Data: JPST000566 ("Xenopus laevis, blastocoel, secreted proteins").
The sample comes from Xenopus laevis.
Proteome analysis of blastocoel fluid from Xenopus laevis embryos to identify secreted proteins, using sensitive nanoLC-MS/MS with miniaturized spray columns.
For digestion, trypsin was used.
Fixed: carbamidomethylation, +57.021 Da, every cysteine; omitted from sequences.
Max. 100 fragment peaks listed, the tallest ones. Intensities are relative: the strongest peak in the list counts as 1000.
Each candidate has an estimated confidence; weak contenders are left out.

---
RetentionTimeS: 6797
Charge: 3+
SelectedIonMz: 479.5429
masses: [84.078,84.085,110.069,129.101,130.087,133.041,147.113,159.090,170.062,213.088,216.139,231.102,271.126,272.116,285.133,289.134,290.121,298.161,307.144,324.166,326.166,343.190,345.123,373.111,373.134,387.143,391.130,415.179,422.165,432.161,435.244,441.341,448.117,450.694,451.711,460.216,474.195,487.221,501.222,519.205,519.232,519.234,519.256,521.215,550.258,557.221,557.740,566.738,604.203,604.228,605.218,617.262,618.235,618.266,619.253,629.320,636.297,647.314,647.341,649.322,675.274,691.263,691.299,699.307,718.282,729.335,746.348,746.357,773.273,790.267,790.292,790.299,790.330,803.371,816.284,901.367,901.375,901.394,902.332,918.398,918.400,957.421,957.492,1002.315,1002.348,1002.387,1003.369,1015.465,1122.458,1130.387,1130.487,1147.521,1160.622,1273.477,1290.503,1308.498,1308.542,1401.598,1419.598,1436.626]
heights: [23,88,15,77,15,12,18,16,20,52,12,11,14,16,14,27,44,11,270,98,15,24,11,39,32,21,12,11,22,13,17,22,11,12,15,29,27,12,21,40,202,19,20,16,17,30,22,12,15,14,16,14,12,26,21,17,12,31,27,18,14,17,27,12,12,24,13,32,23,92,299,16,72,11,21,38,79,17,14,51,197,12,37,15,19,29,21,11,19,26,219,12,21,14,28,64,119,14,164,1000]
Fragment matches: y1 147.113, y2 307.144, y3 422.165, y4 519.232, y6 691.263, y9 1122.458, y10 1308.498, b5 746.348, b6 803.371, b7 918.398, b8 1015.465, b9 1130.487, b10 1290.503, y1-H2O 129.101, y1-NH3 130.087, y2-H2O 289.134, y2-NH3 290.121, y4-H2O 501.222, b2-NH3 298.161, b5-NH3 729.335, b7-NH3 901.367, b7-H2O++ 450.694, b9-NH3++ 557.221, b10-NH3 1273.477, precursor 1436.626, internal CDGD 448.117, imm C(cam) 133.041, imm W 159.090
Ranked matches:
* KWRCDGDPDCK	99%
Monoisotopic mass: 1435.5973 Da | Precursor error: +6.7 ppm | Intensity explained: 48% | Source protein: Very low-density lipoprotein receptor isoform X1 (vldlr.L, A0A1L8HY46) | Residues: 254-264 | Precursor neutral mass: 1435.607 Da | Residues the ladder does not order: R3-D5